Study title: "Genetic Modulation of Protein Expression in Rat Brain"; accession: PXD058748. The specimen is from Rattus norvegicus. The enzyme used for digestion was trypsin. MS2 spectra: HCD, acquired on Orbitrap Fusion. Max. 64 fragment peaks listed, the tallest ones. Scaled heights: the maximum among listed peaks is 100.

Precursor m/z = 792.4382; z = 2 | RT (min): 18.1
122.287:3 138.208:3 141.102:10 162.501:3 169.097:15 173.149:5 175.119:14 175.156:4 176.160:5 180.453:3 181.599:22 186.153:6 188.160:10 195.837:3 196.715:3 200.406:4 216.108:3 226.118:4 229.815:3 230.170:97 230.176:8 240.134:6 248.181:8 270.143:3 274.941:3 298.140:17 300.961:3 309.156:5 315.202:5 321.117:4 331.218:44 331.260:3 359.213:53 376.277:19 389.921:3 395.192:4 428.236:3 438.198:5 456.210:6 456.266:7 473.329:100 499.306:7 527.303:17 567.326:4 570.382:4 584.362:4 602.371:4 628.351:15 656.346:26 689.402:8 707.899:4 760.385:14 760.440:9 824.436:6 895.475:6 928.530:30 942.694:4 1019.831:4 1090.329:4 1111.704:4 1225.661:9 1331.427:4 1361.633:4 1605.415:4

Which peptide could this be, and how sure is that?
1. (tmt)-EPAEPAASEPK(tmt)	almost certain

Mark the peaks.
141.102,int PA-CO
169.097,int PA
230.170,tag ion
240.134,int PAA
298.140,int PAE
331.218,a1
359.213,b1
376.277,y1
395.192,int PAEP
456.210,int PAASE
456.266,b2
473.329,y2
499.306,a3
527.303,b3
584.362,y3-H2O
602.371,y3
628.351,a4
656.346,b4
689.402,y4
760.440,y5
824.436,b6
895.475,b7
928.530,y7
1225.661,y10

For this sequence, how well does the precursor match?
From the calculated m/z, 792.4377, an error of +0.6 ppm follows.